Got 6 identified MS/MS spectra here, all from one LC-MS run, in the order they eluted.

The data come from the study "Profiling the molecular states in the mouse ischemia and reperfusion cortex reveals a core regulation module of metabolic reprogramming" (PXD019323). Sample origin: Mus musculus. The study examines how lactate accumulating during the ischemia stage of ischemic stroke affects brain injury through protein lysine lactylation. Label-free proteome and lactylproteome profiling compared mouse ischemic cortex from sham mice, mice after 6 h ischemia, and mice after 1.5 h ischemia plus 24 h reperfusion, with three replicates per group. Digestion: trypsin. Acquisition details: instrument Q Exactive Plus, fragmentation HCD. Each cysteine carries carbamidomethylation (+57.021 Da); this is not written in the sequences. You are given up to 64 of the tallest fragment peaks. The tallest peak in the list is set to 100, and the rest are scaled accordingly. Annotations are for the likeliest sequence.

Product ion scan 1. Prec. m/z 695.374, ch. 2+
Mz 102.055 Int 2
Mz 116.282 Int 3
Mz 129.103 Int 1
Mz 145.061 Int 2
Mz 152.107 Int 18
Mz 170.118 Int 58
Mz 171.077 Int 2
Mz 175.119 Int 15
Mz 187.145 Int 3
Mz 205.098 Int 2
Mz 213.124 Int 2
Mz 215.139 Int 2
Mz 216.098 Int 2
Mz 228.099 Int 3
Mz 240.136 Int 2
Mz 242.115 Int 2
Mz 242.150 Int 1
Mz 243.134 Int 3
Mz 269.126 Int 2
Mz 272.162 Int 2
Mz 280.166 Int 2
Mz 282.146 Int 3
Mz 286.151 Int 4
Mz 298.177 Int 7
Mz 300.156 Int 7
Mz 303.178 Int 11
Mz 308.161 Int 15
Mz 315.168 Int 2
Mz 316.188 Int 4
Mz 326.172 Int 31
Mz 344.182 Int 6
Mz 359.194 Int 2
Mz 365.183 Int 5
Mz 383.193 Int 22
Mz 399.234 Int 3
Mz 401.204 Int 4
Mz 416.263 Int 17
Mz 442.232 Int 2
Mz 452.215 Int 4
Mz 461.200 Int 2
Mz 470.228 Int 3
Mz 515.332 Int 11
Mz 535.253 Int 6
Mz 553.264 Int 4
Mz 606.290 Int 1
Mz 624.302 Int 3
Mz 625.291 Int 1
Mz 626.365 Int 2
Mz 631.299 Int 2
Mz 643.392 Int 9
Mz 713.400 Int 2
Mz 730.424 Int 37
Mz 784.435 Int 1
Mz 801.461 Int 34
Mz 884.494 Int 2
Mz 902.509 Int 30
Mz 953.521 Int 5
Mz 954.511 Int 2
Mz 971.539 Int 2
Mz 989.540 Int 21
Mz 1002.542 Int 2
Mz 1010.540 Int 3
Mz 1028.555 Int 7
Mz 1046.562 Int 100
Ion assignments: 102.055 (a1) | 145.061 (internal GS) | 175.119 (y1) | 216.098 (internal SQ) | 242.150 (internal LQ) | 272.162 (internal K[+86.0368]G) | 286.151 (y2-NH3) | 303.178 (y2) | 315.168 (internal SQV) | 316.188 (a2) | 326.172 (b2-H2O) | 344.182 (b2) | 359.194 (internal K[+86.0368]GS) | 383.193 (b3-H2O) | 399.234 (y3-NH3) | 401.204 (b3) | 416.263 (y3) | 470.228 (b4-H2O) | 515.332 (y4) | 626.365 (y5-NH3) | 643.392 (y5) | 713.400 (y6-NH3) | 730.424 (y6) | 784.435 (y7-NH3) | 801.461 (y7) | 884.494 (y8-H2O) | 902.509 (y8) | 971.539 (y9-H2O) | 989.540 (y9) | 1028.555 (y10-H2O) | 1046.562 (y10)
Interpretation: EK[+86.0368]GSTASQVLQR
How sure: strong
Lower-ranked matches: n/a
Modified residues: hydroxyisobutyrylation on K2; Molecular formula: C57H100N18O22; Bonds covered: 10 of 11; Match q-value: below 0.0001

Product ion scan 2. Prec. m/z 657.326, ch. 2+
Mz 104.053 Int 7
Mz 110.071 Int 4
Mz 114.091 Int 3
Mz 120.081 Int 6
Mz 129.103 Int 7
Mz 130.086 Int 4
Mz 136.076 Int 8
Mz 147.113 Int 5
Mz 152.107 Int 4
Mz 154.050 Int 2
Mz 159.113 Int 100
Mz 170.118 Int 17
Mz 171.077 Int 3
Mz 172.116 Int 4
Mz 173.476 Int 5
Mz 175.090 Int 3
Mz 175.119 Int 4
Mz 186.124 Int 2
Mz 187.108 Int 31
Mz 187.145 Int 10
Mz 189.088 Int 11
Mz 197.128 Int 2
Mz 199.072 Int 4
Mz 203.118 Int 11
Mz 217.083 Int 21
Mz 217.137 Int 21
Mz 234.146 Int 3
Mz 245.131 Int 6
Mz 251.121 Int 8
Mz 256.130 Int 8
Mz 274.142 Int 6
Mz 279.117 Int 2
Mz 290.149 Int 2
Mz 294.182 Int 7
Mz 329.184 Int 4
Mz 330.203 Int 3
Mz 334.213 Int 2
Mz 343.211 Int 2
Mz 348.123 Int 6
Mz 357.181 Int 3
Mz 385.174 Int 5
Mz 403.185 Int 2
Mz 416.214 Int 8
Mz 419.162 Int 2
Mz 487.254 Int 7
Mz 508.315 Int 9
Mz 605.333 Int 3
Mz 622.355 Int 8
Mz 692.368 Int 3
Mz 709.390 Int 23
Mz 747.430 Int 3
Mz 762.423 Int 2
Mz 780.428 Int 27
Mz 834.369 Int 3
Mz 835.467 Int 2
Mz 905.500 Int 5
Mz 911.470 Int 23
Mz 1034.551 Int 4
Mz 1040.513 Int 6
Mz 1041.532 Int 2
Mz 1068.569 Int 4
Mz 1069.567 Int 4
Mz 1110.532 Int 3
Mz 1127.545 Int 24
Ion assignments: 104.053 (imm(M)) | 120.081 (imm(F)) | 129.103 (y1-H2O) | 130.086 (y1-NH3) | 147.113 (y1) | 159.113 (a2) | 187.108 (b2) | 189.088 (internal SE-CO) | 199.072 (internal SE-H2O) | 217.083 (internal SE) | 256.130 (b3-H2O) | 274.142 (b3) | 294.182 (y2) | 329.184 (internal NK[+86.0368]) | 348.123 (internal SEM) | 385.174 (b4-H2O) | 403.185 (b4) | 416.214 (internal SNK[+86.0368]) | 419.162 (internal SEMA) | 487.254 (internal ASNK[+86.0368]) | 508.315 (y3) | 605.333 (y4-NH3) | 622.355 (y4) | 692.368 (y5-NH3) | 709.390 (y5) | 762.423 (y6-H2O) | 780.428 (y6) | 911.470 (y7) | 1040.513 (y8) | 1127.545 (y9)
Interpretation: SVSEMASNK[+86.0368]FK
How sure: strong
Lower-ranked matches: n/a
Modified residues: hydroxyisobutyrylation on K9; Molecular formula: C56H92N14O20S; Bonds covered: 9 of 10; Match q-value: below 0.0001

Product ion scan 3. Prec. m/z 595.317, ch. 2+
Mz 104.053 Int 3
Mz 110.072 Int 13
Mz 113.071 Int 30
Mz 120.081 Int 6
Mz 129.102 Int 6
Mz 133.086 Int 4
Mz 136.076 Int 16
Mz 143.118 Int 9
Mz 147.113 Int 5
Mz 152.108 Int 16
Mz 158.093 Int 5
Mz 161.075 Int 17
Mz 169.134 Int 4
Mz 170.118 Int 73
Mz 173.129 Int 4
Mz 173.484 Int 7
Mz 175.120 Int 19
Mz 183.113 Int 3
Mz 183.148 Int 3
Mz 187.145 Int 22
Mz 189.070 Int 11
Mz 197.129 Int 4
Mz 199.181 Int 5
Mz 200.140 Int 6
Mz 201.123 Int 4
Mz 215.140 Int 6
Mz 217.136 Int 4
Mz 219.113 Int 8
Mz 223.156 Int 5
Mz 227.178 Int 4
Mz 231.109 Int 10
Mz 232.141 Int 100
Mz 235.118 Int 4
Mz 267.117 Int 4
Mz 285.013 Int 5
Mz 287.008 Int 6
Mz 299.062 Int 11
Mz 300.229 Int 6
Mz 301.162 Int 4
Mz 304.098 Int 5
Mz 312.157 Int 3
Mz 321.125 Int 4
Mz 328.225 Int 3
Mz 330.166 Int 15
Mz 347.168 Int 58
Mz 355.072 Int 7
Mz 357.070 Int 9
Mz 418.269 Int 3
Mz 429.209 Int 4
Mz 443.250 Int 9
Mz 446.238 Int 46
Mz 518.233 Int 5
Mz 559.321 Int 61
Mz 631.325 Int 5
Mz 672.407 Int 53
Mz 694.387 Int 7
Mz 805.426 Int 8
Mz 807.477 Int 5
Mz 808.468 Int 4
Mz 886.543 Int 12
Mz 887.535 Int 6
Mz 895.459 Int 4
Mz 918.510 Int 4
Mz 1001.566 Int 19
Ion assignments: 104.053 (imm(M)) | 158.093 (y1-NH3) | 161.075 (a2) | 175.120 (y1) | 189.070 (b2) | 199.181 (internal LI-CO) | 227.178 (internal LI) | 232.141 (y2) | 300.229 (internal K[+86.0368]L-CO) | 304.098 (b3) | 328.225 (internal K[+86.0368]L) | 330.166 (internal DK[+86.0368]) | 347.168 (y3) | 429.209 (y4-NH3) | 443.250 (internal DK[+86.0368]L) | 446.238 (y4) | 518.233 (b4) | 559.321 (y5) | 672.407 (y6) | 886.543 (y7) | 1001.566 (y8)
Interpretation: GMDK[+86.0368]LIVDGR
How sure: strong
Lower-ranked matches: n/a
Modified residues: hydroxyisobutyrylation on K4; Molecular formula: C50H88N14O17S; Bonds covered: 8 of 9; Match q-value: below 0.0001

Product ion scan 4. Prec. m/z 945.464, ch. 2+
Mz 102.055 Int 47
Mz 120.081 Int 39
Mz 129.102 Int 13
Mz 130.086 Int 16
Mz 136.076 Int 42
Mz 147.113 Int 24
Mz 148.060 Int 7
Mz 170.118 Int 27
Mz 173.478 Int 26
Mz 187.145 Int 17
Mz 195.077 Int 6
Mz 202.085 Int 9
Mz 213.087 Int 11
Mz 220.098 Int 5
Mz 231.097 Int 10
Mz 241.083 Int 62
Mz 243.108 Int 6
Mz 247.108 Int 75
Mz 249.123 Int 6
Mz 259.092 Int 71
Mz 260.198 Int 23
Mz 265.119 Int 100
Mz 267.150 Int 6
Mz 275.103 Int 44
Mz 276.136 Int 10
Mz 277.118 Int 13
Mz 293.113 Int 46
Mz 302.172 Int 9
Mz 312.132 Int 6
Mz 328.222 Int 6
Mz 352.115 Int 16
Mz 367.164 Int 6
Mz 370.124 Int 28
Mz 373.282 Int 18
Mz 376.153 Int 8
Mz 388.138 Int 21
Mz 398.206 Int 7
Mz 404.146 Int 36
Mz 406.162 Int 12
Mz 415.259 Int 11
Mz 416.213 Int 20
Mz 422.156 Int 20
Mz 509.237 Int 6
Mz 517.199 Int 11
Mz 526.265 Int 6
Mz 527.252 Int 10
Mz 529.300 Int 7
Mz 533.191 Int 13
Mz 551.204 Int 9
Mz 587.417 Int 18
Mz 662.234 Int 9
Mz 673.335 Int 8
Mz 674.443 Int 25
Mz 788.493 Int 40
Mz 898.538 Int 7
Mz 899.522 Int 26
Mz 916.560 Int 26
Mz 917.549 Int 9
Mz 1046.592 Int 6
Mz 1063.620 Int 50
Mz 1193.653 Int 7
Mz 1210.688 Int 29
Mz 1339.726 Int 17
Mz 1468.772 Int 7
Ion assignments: 102.055 (a1) | 120.081 (imm(F)) | 129.102 (y1-H2O) | 130.086 (y1-NH3) | 136.076 (imm(Y)) | 147.113 (y1) | 202.085 (internal NS) | 231.097 (internal EE-CO) | 241.083 (internal EE-H2O) | 243.108 (internal QN) | 249.123 (internal EF-CO) | 259.092 (internal EE) | 260.198 (y2) | 265.119 (a2) | 275.103 (b2-H2O) | 276.136 (internal FQ) | 277.118 (internal EF) | 293.113 (b2) | 302.172 (internal SK[+86.0368]) | 328.222 (internal K[+86.0368]L) | 370.124 (internal EEE-H2O) | 373.282 (y3) | 388.138 (internal EEE) | 398.206 (internal NSK[+86.0368]-H2O) | 404.146 (b3-H2O) | 406.162 (internal EEF) | 415.259 (internal SK[+86.0368]L) | 416.213 (internal NSK[+86.0368]) | 422.156 (b3) | 529.300 (internal NSK[+86.0368]L) | 533.191 (b4-H2O) | 551.204 (b4) | 587.417 (y4) | 662.234 (b5-H2O) | 674.443 (y5) | 788.493 (y6) | 898.538 (y7-H2O) | 899.522 (y7-NH3) | 916.560 (y7) | 1046.592 (y8-NH3) | 1063.620 (y8) | 1193.653 (y9-NH3) | 1210.688 (y9) | 1339.726 (y10) | 1468.772 (y11)
Interpretation: EYEEEFFQNSK[+86.0368]LLK
How sure: strong
Lower-ranked matches: n/a
Modified residues: hydroxyisobutyrylation on K11; Molecular formula: C87H128N18O29; Bonds covered: 12 of 13; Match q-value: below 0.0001

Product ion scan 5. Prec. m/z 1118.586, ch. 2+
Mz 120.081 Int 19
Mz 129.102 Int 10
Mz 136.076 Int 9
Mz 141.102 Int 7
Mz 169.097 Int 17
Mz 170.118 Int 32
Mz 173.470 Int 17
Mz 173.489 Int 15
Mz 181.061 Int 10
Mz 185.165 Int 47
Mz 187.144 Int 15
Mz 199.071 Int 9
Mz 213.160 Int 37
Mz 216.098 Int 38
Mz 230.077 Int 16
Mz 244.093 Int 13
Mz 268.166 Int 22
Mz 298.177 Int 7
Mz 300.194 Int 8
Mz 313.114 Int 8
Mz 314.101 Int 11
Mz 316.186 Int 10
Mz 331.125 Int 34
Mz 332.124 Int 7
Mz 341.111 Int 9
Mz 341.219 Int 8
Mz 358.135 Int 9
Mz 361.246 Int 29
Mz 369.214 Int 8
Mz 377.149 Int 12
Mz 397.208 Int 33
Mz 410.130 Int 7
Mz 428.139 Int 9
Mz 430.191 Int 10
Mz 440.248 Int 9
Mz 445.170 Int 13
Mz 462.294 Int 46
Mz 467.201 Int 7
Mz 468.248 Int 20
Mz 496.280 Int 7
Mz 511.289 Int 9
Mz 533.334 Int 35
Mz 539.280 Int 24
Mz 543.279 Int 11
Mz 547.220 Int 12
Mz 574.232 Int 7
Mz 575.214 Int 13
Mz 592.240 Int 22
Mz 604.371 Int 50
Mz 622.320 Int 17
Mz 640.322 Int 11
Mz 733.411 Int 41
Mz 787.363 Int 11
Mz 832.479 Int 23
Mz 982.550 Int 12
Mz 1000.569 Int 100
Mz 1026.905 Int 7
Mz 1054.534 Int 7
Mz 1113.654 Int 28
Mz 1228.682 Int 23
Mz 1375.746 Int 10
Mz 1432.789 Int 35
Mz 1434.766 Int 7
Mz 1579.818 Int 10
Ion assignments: 120.081 (imm(F)) | 129.102 (y1-H2O) | 141.102 (internal PA-CO) | 169.097 (internal PA) | 185.165 (a2) | 213.160 (b2) | 216.098 (internal SQ) | 230.077 (internal DN) | 244.093 (internal QD) | 268.166 (internal PAV) | 298.177 (internal TK[+86.0368]-H2O) | 300.194 (b3) | 313.114 (internal SQD-H2O) | 316.186 (internal TK[+86.0368]) | 331.125 (internal SQD) | 358.135 (internal QDN) | 361.246 (y2) | 377.149 (internal DNF) | 397.208 (internal DLPA) | 445.170 (internal SQDN) | 462.294 (y3) | 468.248 (internal PAVEA) | 533.334 (y4) | 543.279 (b5) | 604.371 (y5) | 733.411 (y6) | 787.363 (b7-NH3) | 832.479 (y7) | 1000.569 (y9) | 1113.654 (y10) | 1228.682 (y11) | 1375.746 (y12)
Interpretation: LVSQDNFGFDLPAVEAATK[+86.0368]K
How sure: strong
Lower-ranked matches: n/a
Modified residues: hydroxyisobutyrylation on K19; Molecular formula: C101H158N24O33; Bonds covered: 13 of 19; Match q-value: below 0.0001

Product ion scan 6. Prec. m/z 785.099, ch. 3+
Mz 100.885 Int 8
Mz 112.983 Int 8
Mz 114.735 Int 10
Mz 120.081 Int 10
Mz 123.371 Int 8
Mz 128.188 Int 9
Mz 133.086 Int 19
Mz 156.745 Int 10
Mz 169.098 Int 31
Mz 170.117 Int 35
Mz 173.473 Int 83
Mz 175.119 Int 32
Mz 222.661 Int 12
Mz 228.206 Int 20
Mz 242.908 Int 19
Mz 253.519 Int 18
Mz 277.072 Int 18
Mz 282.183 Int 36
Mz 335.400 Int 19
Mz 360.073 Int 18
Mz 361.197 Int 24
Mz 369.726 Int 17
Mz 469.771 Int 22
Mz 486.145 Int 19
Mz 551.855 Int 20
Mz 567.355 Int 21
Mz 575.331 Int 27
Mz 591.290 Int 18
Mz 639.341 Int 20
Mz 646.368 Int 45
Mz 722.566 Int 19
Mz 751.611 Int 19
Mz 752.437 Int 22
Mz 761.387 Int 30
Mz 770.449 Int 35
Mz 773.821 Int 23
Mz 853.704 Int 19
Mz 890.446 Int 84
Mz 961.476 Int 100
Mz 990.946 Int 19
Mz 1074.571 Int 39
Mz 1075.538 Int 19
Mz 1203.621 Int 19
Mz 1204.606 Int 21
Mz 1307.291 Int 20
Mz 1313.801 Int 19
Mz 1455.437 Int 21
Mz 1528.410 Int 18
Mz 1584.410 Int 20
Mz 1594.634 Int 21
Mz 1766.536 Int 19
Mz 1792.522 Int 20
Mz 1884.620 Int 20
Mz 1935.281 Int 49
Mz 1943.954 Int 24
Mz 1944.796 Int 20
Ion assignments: 175.119 (y1) | 282.183 (internal LPA) | 361.197 (y2) | 575.331 (y3) | 639.341 (b6-H2O) | 646.368 (y4) | 752.437 (b7-H2O) | 761.387 (y5) | 770.449 (b7) | 890.446 (y6) | 961.476 (y7) | 1074.571 (y8) | 1203.621 (y9)
Interpretation: QLSQSLLPAIVELAEDAK[+86.0368]WR
How sure: strong
Lower-ranked matches: n/a
Modified residues: hydroxyisobutyrylation on K18; Molecular formula: C106H173N27O33; Bonds covered: 10 of 19; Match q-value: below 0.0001